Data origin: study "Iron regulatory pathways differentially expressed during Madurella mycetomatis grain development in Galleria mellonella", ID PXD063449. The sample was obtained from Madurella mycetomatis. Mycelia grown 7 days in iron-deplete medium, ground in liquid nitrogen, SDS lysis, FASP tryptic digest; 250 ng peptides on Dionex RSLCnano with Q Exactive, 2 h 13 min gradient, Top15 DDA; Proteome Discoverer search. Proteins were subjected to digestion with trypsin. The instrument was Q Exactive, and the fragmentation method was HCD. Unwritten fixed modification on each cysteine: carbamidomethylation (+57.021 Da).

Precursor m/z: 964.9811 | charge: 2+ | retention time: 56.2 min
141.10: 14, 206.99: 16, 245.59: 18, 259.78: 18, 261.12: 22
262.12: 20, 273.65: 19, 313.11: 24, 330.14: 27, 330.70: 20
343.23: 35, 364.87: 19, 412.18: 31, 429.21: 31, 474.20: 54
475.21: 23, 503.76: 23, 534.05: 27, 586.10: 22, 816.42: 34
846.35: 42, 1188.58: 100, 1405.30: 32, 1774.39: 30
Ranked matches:
1. SAGNVNVVPGMSPNFDPVK | high, 90%
Modifications: none
Molecular formula: C84H133N23O27S
Bonds covered: 5 of 18
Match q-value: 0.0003
Source protein: Heterokaryon incompatibility protein Het-C (MMYC01_201201, A0A175VRE9)
Organism: Madurella mycetomatis
Measured neutral mass: 1927.948 Da
Identified fragments: 262.12 = internal NF; 313.11 = b4-NH3; 330.14 = b4; 343.23 = y3; 412.18 = b5-NH3; 429.21 = b5; 474.20 = internal PNFD; 816.42 = y7; 1188.58 = y11